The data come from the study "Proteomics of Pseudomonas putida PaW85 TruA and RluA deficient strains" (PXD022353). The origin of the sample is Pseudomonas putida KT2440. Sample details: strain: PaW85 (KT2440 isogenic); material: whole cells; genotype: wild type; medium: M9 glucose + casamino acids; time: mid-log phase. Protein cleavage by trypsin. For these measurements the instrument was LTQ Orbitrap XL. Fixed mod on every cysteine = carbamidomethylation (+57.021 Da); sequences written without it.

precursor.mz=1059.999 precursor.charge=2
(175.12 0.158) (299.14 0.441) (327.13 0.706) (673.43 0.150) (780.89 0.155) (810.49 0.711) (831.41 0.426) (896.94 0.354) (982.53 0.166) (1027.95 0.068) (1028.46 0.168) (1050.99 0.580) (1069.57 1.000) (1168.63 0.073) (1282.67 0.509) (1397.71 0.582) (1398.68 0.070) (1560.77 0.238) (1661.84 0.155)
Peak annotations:
- 175.12: y1
- 299.14: a2
- 327.13: b2
- 673.43: y6
- 780.89: y14++
- 810.49: y7
- 831.41: y15++
- 896.94: y16++
- 982.53: y9
- 1050.99: precursor-H2O++
- 1069.57: y10
- 1168.63: y11
- 1282.67: y12
- 1397.71: y13
- 1560.77: y14
- 1661.84: y15
Peptide matches:
#1 YYMTYDNVSGDHSGLKLR (75%)
#2 YYMTYDNVSGDHSGIKLR (25%)
Observed mass: 2117.983 Da